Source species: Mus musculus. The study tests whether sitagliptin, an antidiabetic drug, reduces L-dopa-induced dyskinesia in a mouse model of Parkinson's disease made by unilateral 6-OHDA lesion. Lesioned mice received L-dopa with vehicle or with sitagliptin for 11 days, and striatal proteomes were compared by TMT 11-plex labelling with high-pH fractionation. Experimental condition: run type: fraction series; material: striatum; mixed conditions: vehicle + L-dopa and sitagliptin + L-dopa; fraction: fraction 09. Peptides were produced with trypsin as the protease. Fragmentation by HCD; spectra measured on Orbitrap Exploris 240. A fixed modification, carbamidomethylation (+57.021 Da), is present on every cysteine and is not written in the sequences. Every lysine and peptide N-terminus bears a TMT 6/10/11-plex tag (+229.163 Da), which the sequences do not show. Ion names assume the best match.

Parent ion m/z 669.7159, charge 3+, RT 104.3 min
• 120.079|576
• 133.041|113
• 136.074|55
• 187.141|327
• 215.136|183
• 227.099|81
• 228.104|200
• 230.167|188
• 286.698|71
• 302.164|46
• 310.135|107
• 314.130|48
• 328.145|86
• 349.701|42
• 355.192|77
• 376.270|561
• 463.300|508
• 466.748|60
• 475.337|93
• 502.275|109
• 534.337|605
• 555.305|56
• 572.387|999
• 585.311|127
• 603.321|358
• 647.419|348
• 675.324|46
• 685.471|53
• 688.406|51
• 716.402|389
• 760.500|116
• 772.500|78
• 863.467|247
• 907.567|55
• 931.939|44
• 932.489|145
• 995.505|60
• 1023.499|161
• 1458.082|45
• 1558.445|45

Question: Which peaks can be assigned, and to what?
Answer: 376.270 -> y1 +K, 475.337 -> y2 +V, 572.387 -> y3 +P, 286.698 -> y3²⁺, 685.471 -> y4 +I, 772.500 -> y5 +S, 502.275 -> b3 +SNA, 603.321 -> b4 +T, 716.402 -> b5 +I, 863.467 -> b6 +F, 1023.499 -> b7 +C, 585.311 -> b4-H2O, 688.406 -> a5, 995.505 -> a7, 187.141 -> int TI-CO, 215.136 -> int TI, 120.079 -> imm F, 133.041 -> imm C(cam), 230.167 -> cleaved tag

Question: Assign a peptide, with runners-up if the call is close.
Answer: {"SNATIFCLVSIPVK": 0.90}

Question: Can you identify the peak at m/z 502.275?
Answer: The ion b3 accounts for m/z 502.275: the first 3 residues (SNA), charge 1+.

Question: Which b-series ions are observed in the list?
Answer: b3, b4, b5, b6 and b7.

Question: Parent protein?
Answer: Junctional cadherin 5-associated protein (Jcad, Q5DTX6), residues 575 to 588.

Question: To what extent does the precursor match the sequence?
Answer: Compared with the calculated m/z (669.7286), the error amounts to -19.0 ppm.